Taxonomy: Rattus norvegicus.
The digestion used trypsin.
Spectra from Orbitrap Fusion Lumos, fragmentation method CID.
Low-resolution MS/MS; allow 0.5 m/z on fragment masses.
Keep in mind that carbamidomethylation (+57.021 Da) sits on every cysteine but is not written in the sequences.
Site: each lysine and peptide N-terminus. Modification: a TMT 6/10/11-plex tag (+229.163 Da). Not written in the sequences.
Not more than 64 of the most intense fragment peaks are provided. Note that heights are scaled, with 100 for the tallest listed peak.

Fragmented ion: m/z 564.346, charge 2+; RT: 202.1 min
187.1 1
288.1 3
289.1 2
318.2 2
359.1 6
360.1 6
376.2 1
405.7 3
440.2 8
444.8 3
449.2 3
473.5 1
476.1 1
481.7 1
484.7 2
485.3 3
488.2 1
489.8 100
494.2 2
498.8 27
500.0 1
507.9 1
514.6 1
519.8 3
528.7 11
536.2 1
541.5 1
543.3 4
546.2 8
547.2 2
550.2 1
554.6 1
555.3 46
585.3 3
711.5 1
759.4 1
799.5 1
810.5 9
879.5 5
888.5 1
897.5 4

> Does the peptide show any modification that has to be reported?
No, nothing to report.

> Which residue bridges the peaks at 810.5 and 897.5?
The distance between the peaks is 87.0, which fits the residue mass of serine (S), 87.0.

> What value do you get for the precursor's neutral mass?
1126.677 Da, obtained as 2 × (m/z − 1.00728).

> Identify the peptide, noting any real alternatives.
- ELAPAVSVL [99%]

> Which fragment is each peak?
y3 318.2, y6 585.3, b1 359.1, b3 543.3, b6 810.5, b7 897.5, b7-H2O 879.5, prec-H2O^2+ 555.3

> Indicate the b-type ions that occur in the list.
b1, b3, b6 and b7.